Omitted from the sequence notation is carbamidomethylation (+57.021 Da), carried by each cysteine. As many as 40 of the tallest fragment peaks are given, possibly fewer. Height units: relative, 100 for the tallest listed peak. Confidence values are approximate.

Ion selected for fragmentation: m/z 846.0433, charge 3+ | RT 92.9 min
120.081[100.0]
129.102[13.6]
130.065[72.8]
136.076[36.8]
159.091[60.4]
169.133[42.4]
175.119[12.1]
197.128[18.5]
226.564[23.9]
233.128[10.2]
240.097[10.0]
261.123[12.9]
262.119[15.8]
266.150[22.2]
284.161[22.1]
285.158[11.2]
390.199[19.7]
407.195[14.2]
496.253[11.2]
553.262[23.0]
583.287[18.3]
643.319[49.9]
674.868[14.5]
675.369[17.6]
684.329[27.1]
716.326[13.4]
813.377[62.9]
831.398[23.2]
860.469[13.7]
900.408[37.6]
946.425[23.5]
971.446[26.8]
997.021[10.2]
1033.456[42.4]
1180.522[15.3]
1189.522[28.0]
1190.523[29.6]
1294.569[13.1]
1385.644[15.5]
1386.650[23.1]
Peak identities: 175.119 y1+ +R | 496.253 y4+ +GTY | 583.287 y5+ +S | 684.329 y6+ +T | 831.398 y7+ +F | 946.425 y8+ +D | 1033.456 y9+ +S | 1180.522 y10+ +F | 1294.569 y11+ +N | 407.195 y7-H2O++ | 120.081 imm F | 136.076 imm Y
Match: YTTSDTPTVEFNFSDFTSGTYR
Assignment confidence: strong
PTMs: none
Elemental formula: C113H158N26O41
Share of listed intensity explained: 32%
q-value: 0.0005
Cleavage: one end was not made by the enzyme
Residues whose order the peaks leave open: Y1-F11, G19-Y21

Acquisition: The sample was taken from Fervidobacterium pennivorans DSM 9078. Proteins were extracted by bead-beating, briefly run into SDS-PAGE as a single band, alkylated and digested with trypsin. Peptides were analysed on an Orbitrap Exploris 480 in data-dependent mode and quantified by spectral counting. The sample: strain: DSM 9078; genome: CP003260. Digestion of the proteins employed trypsin. Instrument of acquisition: Orbitrap Exploris 480.